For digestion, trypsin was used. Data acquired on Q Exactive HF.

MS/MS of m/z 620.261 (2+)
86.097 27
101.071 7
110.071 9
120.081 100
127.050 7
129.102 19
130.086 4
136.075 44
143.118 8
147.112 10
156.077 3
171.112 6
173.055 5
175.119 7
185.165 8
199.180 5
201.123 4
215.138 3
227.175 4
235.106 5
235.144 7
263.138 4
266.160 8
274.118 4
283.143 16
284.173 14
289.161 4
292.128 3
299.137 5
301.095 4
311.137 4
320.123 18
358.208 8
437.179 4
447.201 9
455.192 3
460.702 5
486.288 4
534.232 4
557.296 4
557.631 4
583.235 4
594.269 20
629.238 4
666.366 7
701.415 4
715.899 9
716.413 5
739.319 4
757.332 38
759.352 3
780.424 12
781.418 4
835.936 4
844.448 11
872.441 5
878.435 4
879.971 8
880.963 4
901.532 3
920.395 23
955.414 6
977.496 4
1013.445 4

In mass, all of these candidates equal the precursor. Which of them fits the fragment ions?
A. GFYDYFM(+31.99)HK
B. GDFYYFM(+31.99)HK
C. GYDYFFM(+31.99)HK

Candidate B, GDFYYFM(+31.99)HK.

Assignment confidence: 0.90
Peaks accounted for:
110.07 → immonium H
120.08 → immonium F
129.10 → y1-H2O
130.09 → y1-NH3
136.08 → immonium Y
147.11 → y1
173.06 → b2
266.16 → y2-H2O
283.14 → internal-FY-CO
284.17 → y2
292.13 → a3
301.10 → internal-M(+31.99)H
311.14 → internal-FY
320.12 → b3
447.20 → y3
460.70 → y6²⁺
534.23 → y7²⁺
583.24 → y8-NH3²⁺
594.27 → y4
757.33 → y5
920.40 → y6